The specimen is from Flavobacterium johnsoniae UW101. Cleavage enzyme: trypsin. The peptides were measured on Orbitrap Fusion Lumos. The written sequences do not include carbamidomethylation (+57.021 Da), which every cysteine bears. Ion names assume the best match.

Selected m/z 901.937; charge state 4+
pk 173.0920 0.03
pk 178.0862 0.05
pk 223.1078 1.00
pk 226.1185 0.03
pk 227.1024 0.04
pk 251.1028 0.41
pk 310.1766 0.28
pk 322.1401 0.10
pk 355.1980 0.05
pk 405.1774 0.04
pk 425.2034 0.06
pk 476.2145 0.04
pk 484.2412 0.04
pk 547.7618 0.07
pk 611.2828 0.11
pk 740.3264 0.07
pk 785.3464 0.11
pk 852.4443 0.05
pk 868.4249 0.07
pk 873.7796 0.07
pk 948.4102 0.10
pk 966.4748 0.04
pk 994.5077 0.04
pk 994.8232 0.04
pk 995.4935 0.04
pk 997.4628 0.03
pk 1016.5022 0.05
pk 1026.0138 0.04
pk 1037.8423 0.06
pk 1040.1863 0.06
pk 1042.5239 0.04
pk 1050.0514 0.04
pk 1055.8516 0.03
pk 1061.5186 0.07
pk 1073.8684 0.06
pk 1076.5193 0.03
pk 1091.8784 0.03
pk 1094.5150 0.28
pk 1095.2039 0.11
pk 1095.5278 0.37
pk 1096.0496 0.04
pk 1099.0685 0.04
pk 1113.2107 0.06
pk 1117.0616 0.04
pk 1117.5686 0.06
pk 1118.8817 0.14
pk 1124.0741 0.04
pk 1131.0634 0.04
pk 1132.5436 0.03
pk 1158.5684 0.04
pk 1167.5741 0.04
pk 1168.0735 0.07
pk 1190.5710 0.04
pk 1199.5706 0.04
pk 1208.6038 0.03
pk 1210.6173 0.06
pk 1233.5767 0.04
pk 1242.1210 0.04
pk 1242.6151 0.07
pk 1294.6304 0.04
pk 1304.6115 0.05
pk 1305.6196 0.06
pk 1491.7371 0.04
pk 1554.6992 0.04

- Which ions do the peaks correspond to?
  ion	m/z
a2	223.1078
b2	251.1028
y8 M+1	1095.5278
y8	1094.5150
y2	310.1766
y29³⁺	1118.8817
int(PEKEWD)	785.3464
y4	611.2828
y28³⁺	1095.2039
b3	322.1401
y27³⁺	1061.5186
y5	740.3264
y22³⁺	873.7796
y6	868.4249
y8²⁺	547.7618
y26³⁺	1037.8423
y3	425.2034
int(PEK)	355.1980
int(PE)	227.1024
b22²⁺	1199.5706
y10	1294.6304
b4-H2O	405.1774
y24³⁺	966.4748
y9-NH3	1190.5710
b14	1554.6992
b5-H2O	476.2145
y17²⁺	1026.0138
int(PEKE)	484.2412
y7	997.4628
int(AT)	173.0920

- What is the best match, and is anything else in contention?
  SYATAVDYDVRPTDRPGM(ox)SVISIPEKEWDYK
Assignment confidence: firm

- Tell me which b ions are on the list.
  b2, b3, b14 and b22.

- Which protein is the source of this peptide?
  YD repeat protein (Fjoh_0606, A5FMC0), residues 2970 to 3000.

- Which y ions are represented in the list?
  y2, y3, y4, y5, y6, y7, y8, y10, y17, y22, y24, y26, y27, y28 and y29.